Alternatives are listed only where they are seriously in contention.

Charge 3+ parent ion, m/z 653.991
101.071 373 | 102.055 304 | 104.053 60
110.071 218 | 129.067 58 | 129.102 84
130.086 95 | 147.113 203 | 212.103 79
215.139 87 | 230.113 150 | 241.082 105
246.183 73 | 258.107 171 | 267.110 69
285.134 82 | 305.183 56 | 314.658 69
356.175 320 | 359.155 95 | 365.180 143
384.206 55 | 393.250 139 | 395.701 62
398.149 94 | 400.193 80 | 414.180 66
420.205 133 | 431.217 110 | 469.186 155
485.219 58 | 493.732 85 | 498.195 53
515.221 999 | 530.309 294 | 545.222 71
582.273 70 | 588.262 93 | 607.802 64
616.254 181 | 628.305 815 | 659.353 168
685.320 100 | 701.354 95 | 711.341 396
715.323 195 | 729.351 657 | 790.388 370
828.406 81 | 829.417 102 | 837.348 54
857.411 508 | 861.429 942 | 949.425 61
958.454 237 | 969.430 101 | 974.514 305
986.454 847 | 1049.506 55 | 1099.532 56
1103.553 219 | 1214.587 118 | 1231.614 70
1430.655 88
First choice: RDQDLTQEIAMEHFVK, 0.99
Molecular formula: C84H134N24O28S; Share of listed intensity explained: 90%; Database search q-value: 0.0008; Species: Homo sapiens; Neutral mass: 1958.951 Da; Cleavage: one end was not made by the enzyme; Order not shown by the fragments: R1-Q3
Fragment ions:
101.071 373 <immonium Q> | 102.055 304 <immonium E> | 104.053 60 <immonium M>
110.071 218 <immonium H> | 129.067 58 <none> | 129.102 84 <y(1)-18>
130.086 95 <y(1)-17> | 147.113 203 <y(1)> | 212.103 79 <int. TQ-18>
215.139 87 <int. LT> | 230.113 150 <int. TQ> | 241.082 105 <none>
246.183 73 <y(2)> | 258.107 171 <int. QE> | 267.110 69 <int. EH>
285.134 82 <int. HF> | 305.183 56 <none> | 314.658 69 <b(5)(2+)>
356.175 320 <b(6)-18(2+)> | 359.155 95 <int. TQE> | 365.180 143 <b(6)(2+)>
384.206 55 <none> | 393.250 139 <y(3)> | 395.701 62 <y(6)(2+)>
398.149 94 <int. MEH> | 400.193 80 <b(3)> | 414.180 66 <int. EHF>
420.205 133 <b(7)-18(2+)> | 431.217 110 <y(7)(2+)> | 469.186 155 <int. AMEH>
485.219 58 <b(8)-17(2+)> | 493.732 85 <b(8)(2+)> | 498.195 53 <b(4)-17>
515.221 999 <b(4)> | 530.309 294 <y(4)> | 545.222 71 <none>
582.273 70 <none> | 588.262 93 <none> | 607.802 64 <y(10)-17(2+)>
616.254 181 <none> | 628.305 815 <b(5)> | 659.353 168 <y(5)>
685.320 100 <none> | 701.354 95 <a(6)> | 711.341 396 <b(6)-18>
715.323 195 <none> | 729.351 657 <b(6)> | 790.388 370 <y(6)>
828.406 81 <none> | 829.417 102 <a(7)> | 837.348 54 <none>
857.411 508 <b(7)> | 861.429 942 <y(7)> | 949.425 61 <none>
958.454 237 <a(8)> | 969.430 101 <b(8)-17> | 974.514 305 <y(8)>
986.454 847 <b(8)> | 1049.506 55 <none> | 1099.532 56 <b(9)>
1103.553 219 <y(9)> | 1214.587 118 <y(10)-17> | 1231.614 70 <y(10)>
1430.655 88 <b(12)>

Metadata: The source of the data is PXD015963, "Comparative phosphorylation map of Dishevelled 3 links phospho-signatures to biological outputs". The sample comes from Homo sapiens. Sample details: strain: HEK293T; material: cells, anti-FLAG immunoprecipitate (DVL3 gel band); genotype: FLAG-DVL3 overexpression; treatment: PLK1 co-expression; extract: unenriched digest. For digestion, trypsin was used. The fragmentation method was HCD, and the measurements were made on LTQ Orbitrap Elite.